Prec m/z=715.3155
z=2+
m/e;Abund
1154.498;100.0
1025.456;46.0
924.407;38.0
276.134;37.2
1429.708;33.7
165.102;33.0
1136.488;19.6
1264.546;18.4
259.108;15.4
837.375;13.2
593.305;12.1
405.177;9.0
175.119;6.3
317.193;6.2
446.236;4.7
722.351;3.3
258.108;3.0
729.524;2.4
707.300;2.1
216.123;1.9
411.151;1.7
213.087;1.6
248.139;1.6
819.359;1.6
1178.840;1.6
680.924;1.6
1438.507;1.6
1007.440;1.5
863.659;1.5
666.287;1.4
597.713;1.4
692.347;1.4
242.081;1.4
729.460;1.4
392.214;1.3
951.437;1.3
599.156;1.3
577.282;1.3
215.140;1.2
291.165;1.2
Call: FQETSDEFEAAR, 99%
Explained intensity: 78%
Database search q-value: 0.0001
Neutral mass: 1428.616 Da
Peak identities:
| m/z | ion |
|---|---|
| 175.119 | y1 |
| 317.193 | y3 |
| 446.236 | y4 |
| 593.305 | y5 |
| 722.351 | y6 |
| 837.375 | y7 |
| 924.407 | y8 |
| 1025.456 | y9 |
| 1154.498 | y10 |
| 276.134 | b2 |
| 405.177 | b3 |
| 819.359 | y7-H2O |
| 1007.440 | y9-H2O |
| 1136.488 | y10-H2O |
| 1264.546 | y11-H2O |
| 259.108 | b2-NH3 |
| 248.139 | a2 |
| 258.108 | internal QE |

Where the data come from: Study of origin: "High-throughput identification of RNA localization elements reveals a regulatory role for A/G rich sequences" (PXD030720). The sample derives from Mus musculus. Peptides were produced with trypsin as the protease. The mass spectrometer used for acquisition was Q Exactive HF. The peak lists were processed by MaxQuant, which moves fragments of known charge to their 1+ m/z.